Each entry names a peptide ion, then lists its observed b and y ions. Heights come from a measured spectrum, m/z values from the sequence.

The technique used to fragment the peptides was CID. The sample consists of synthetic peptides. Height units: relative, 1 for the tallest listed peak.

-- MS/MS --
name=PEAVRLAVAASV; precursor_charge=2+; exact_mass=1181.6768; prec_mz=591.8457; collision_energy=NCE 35
peak_mz | Rel. Int. | Ion
----- | ----- | -----
205.1183 | 0.130 | y2
227.1026 | 0.050 | b2
276.1554 | 0.050 | y3
298.1397 | 0.040 | b3
347.1925 | 0.080 | y4
369.2189 | 0.060 | b7^2
397.2082 | 0.040 | b4
418.7531 | 0.120 | b8^2
446.2609 | 0.090 | y5
454.2716 | 0.350 | b9^2
478.7980 | 0.020 | y10^2
489.7902 | 0.400 | b10^2
517.2980 | 0.110 | y6
533.3062 | 1.000 | b11^2
553.3093 | 0.110 | b5
630.3821 | 0.020 | y7
666.3933 | 0.050 | b6
737.4304 | 0.220 | b7
786.4832 | 0.050 | y8
836.4988 | 0.510 | b8
885.5516 | 0.040 | y9
907.5359 | 0.260 | b9
956.5887 | 0.080 | y10
978.5731 | 0.330 | b10
1065.6051 | 0.030 | b11
1085.6313 | 0.010 | y11

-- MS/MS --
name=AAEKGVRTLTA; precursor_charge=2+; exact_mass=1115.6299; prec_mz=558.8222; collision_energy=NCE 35
peak_mz | Rel. Int. | Ion
----- | ----- | -----
191.1026 | 0.030 | y2
272.1241 | 0.050 | b3
356.7086 | 0.020 | b7^2
400.2191 | 0.050 | b4
405.2344 | 0.020 | y4
407.2325 | 0.030 | b8^2
423.2638 | 0.290 | y8^2
457.2405 | 0.050 | b5
463.7745 | 0.220 | b9^2
487.7851 | 0.230 | y9^2
514.2984 | 0.210 | b10^2
523.3036 | 0.280 | y10^2
660.4039 | 0.100 | y6
712.4100 | 0.080 | b7
717.4254 | 1.000 | y7
813.4577 | 0.040 | b8
845.5203 | 0.140 | y8
926.5418 | 0.110 | b9
974.5629 | 0.050 | y9

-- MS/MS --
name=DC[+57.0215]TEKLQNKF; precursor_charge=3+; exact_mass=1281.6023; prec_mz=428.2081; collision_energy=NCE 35
peak_mz | Rel. Int. | Ion
----- | ----- | -----
166.0863 | 0.021 | y1
268.6450 | 0.010 | y4^2
276.0649 | 0.186 | b2
325.1870 | 0.021 | y5^2
374.1707 | 0.010 | b6^2
377.1125 | 0.021 | b3
389.2345 | 0.103 | y6^2
408.2242 | 0.041 | y3
453.7558 | 0.196 | y7^2
495.2215 | 0.041 | b8^2
504.2797 | 1.000 | y8^2
506.1552 | 0.021 | b4
536.2827 | 0.031 | y4
559.2690 | 0.010 | b9^2
584.2950 | 0.021 | y9^2

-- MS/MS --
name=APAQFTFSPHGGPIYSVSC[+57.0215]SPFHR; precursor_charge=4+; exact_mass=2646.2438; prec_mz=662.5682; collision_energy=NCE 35
peak_mz | Rel. Int. | Ion
----- | ----- | -----
240.1343 | 0.029 | b3
278.6532 | 0.088 | y4^2
297.4694 | 0.103 | y7^3
312.1779 | 0.029 | y2
322.1692 | 0.074 | y5^2
368.1928 | 0.103 | b4
402.1845 | 0.059 | y6^2
445.7005 | 0.265 | y7^2
459.2463 | 0.074 | y3
483.9030 | 0.029 | y12^3
495.2347 | 0.088 | y8^2
515.2612 | 0.059 | b5
538.7507 | 0.147 | y9^2
542.7642 | 0.088 | b10^2
556.2991 | 0.603 | y4
567.6036 | 0.147 | y15^3
571.2749 | 0.132 | b11^2
599.7856 | 0.162 | b12^2
616.3090 | 0.206 | b6
620.2824 | 0.088 | y10^2
628.9651 | 0.088 | y17^3
643.3311 | 0.456 | y5
648.3120 | 0.044 | b13^2
704.8541 | 0.456 | b14^2
711.6705 | 0.323 | y19^3
725.3508 | 0.088 | y12^2
753.8616 | 0.059 | y13^2
760.6934 | 1.000 | y20^3
763.3774 | 0.103 | b7
782.3723 | 0.309 | y14^2
786.3857 | 0.353 | b15^2
803.3617 | 0.603 | y6
825.0513 | 0.132 | b23^3
827.0586 | 0.662 | y22^3
829.9017 | 0.427 | b16^2
850.4094 | 0.059 | b8
859.4095 | 0.103 | y23^3
879.4359 | 0.044 | b17^2
890.3937 | 0.647 | y7
899.4281 | 0.132 | y16^2
922.9520 | 0.029 | b18^2
942.9442 | 0.015 | y17^2
947.4622 | 0.015 | b9
989.4622 | 0.074 | y8
1002.9673 | 0.015 | b19^2
1016.4783 | 0.044 | y18^2
1067.0022 | 0.029 | y19^2
1076.4941 | 0.044 | y9
1140.5364 | 0.074 | y20^2
1141.5425 | 0.029 | b11
1239.5575 | 0.029 | y10

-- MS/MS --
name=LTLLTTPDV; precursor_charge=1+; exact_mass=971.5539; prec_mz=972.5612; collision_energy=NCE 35
peak_mz | Rel. Int. | Ion
----- | ----- | -----
328.2231 | 0.032 | b3
330.1660 | 0.127 | y3
431.2137 | 0.175 | y4
441.3072 | 0.048 | b4
532.2613 | 0.143 | y5
542.3548 | 0.111 | b5
643.4025 | 1.000 | b6
645.3454 | 0.095 | y6
740.4553 | 0.143 | b7
758.4294 | 0.190 | y7
855.4822 | 0.730 | b8
859.4771 | 0.016 | y8

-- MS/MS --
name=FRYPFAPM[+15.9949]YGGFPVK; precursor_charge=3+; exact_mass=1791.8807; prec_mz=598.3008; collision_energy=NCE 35
peak_mz | Rel. Int. | Ion
----- | ----- | -----
343.2340 | 0.020 | y3
384.2080 | 0.010 | y7^2
391.7029 | 0.050 | b6^2
440.2292 | 0.020 | b7^2
467.2401 | 0.010 | b3
506.2520 | 1.000 | y9^2
513.7469 | 0.100 | b8^2
541.7706 | 0.030 | y10^2
547.3239 | 0.020 | y5
604.3453 | 0.020 | y6
623.7893 | 0.030 | b10^2
711.3613 | 0.040 | b5
725.8343 | 0.030 | b12^2
745.3629 | 0.020 | y13^2
767.4086 | 0.070 | y7
774.3607 | 0.010 | b13^2
782.3984 | 0.390 | b6
823.8948 | 0.030 | b14^2
1011.4968 | 0.040 | y9

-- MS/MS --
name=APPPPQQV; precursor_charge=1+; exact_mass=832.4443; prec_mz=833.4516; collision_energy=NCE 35
peak_mz | Rel. Int. | Ion
----- | ----- | -----
471.2562 | 0.060 | y4
568.3090 | 0.090 | y5
665.3617 | 1.000 | y6
716.3726 | 0.030 | b7
762.4145 | 0.060 | y7

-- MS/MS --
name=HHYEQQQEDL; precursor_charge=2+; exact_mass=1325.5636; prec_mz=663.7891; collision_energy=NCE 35
peak_mz | Rel. Int. | Ion
----- | ----- | -----
247.1288 | 0.010 | y2
275.1251 | 0.020 | b2
376.1714 | 0.020 | y3
412.1777 | 0.020 | b6^2
438.1884 | 0.030 | b3
476.2070 | 0.100 | b7^2
504.2300 | 0.030 | y4
540.7283 | 0.420 | b8^2
567.2310 | 0.100 | b4
598.2418 | 1.000 | b9^2
632.2886 | 0.120 | y5
695.2896 | 0.080 | b5
760.3472 | 0.050 | y6
823.3482 | 0.090 | b6
951.4067 | 0.110 | b7
1052.4531 | 0.040 | y8
1080.4493 | 0.040 | b8

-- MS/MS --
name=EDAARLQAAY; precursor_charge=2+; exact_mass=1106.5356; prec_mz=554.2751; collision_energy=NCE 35
peak_mz | Rel. Int. | Ion
----- | ----- | -----
182.0812 | 0.360 | y1
245.0768 | 0.020 | b2
253.1183 | 0.210 | y2
316.1139 | 0.020 | b3
324.1554 | 0.170 | y3
387.1510 | 0.020 | b4
392.7010 | 0.020 | b7^2
428.2196 | 0.140 | b8^2
432.2403 | 0.020 | y8^2
452.2140 | 0.070 | y4
463.7382 | 1.000 | b9^2
543.2521 | 0.050 | b5
565.2980 | 0.030 | y5
656.3362 | 0.080 | b6
721.3992 | 0.060 | y6
784.3948 | 0.290 | b7
792.4363 | 0.040 | y7
855.4319 | 0.240 | b8
863.4734 | 0.050 | y8
926.4690 | 0.380 | b9

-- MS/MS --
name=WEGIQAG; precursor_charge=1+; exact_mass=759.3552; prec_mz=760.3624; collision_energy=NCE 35
peak_mz | Rel. Int. | Ion
----- | ----- | -----
275.1350 | 0.170 | y3
316.1292 | 0.130 | b2
373.1506 | 0.240 | b3
388.2191 | 0.120 | y4
445.2405 | 0.100 | y5
486.2347 | 0.310 | b4
574.2831 | 0.050 | y6
614.2933 | 0.800 | b5
685.3304 | 1.000 | b6

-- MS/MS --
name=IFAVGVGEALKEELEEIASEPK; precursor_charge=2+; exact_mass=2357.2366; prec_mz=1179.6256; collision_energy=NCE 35
peak_mz | Rel. Int. | Ion
----- | ----- | -----
332.1969 | 0.020 | b3
373.2082 | 0.040 | y3
431.2653 | 0.030 | b4
460.2402 | 0.200 | y4
488.2867 | 0.100 | b5
531.2773 | 0.310 | y5
543.3213 | 0.050 | b11^2
587.3552 | 0.120 | b6
637.3115 | 0.020 | y11^2
644.3614 | 0.310 | y6
672.3639 | 0.060 | b13^2
701.3590 | 0.030 | y12^2
728.9059 | 0.090 | b14^2
757.9011 | 0.080 | y13^2
773.4039 | 0.370 | y7
793.4196 | 0.130 | y14^2
844.4564 | 0.250 | b9
857.9485 | 0.230 | b16^2
886.4517 | 0.240 | y16^2
902.4465 | 0.320 | y8
914.4905 | 0.060 | b17^2
935.9858 | 0.240 | y17^2
957.5404 | 0.250 | b10
964.4966 | 0.570 | y18^2
993.5251 | 0.030 | b19^2
1014.0308 | 0.600 | y19^2
1015.5306 | 0.560 | y9
1049.5493 | 0.770 | y20^2
1058.0464 | 0.030 | b20^2
1085.6354 | 0.100 | b11
1106.5729 | 0.050 | b21^2
1123.0835 | 0.120 | y21^2
1144.5732 | 0.530 | y10
1214.6780 | 0.220 | b12
1273.6158 | 1.000 | y11
1343.7206 | 0.340 | b13
1401.7108 | 1.000 | y12
1456.8046 | 0.180 | b14
1514.7948 | 0.540 | y13
1585.8319 | 0.730 | y14
1714.8898 | 0.350 | b16
1771.8960 | 0.840 | y16
1827.9739 | 0.210 | b17
1870.9644 | 0.100 | y17
1899.0110 | 0.150 | b18
1927.9858 | 0.310 | y18
1986.0430 | 0.080 | b19

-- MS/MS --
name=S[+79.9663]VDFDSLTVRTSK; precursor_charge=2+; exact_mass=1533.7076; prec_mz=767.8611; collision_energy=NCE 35
peak_mz | Rel. Int. | Ion
----- | ----- | -----
234.1448 | 0.020 | y2
267.0740 | 0.020 | b2
335.1925 | 0.060 | y3
346.2085 | 0.180 | y6^2
382.1010 | 0.050 | b3
402.7505 | 0.060 | y7^2
446.2665 | 0.100 | y8^2
491.2936 | 0.260 | y4
503.7800 | 0.040 | y9^2
529.1694 | 0.030 | b4
577.3142 | 1.000 | y10^2
590.3621 | 0.130 | y5
634.8277 | 0.730 | y11^2
644.1964 | 0.090 | b5
651.2923 | 0.020 | b11^2
684.3619 | 0.560 | y12^2
691.4097 | 0.350 | y6
694.8083 | 0.050 | b12^2
731.2284 | 0.110 | b6
804.4938 | 0.070 | y7
891.5258 | 0.510 | y8
945.3601 | 0.010 | b8
1006.5527 | 0.130 | y9
1153.6212 | 0.060 | y10
1200.5297 | 0.040 | b10
1268.6481 | 0.030 | y11
1301.5773 | 0.020 | b11
1388.6094 | 0.040 | b12

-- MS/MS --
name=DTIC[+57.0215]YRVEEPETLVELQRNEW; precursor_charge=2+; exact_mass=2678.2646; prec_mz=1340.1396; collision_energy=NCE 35
peak_mz | Rel. Int. | Ion
----- | ----- | -----
604.2838 | 0.010 | y4
732.3423 | 0.010 | y5
809.3610 | 0.040 | b6
845.4265 | 0.120 | y6
908.4294 | 0.020 | b7
974.4690 | 0.040 | y7
1037.4720 | 0.170 | b8
1038.5013 | 0.090 | b17^2
1073.5375 | 0.030 | y8
1095.5449 | 0.020 | y17^2
1116.5519 | 0.040 | b18^2
1166.5146 | 0.310 | b9
1173.5734 | 0.060 | b19^2
1186.6215 | 0.030 | y9
1232.1023 | 0.010 | y19^2
1238.0946 | 0.090 | b20^2
1282.6261 | 1.000 | y20^2
1287.6692 | 0.130 | y10
1392.6100 | 0.090 | b11
1513.7645 | 0.400 | y12
1606.7417 | 0.020 | b13
1642.8071 | 0.110 | y13
1705.8102 | 0.030 | b14
1771.8497 | 0.030 | y14
1834.8528 | 0.070 | b15
1870.9181 | 0.040 | y15
1947.9368 | 0.010 | b16

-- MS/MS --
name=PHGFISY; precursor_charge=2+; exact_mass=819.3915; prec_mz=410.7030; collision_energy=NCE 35
peak_mz | Rel. Int. | Ion
----- | ----- | -----
182.0812 | 0.720 | y1
235.1190 | 0.040 | b2
269.1132 | 0.800 | y2
292.1404 | 0.030 | b3
320.1661 | 0.080 | b6^2
382.1973 | 0.050 | y3
439.2088 | 0.060 | b4
529.2657 | 0.020 | y4
552.2929 | 0.890 | b5
586.2871 | 0.010 | y5
639.3250 | 1.000 | b6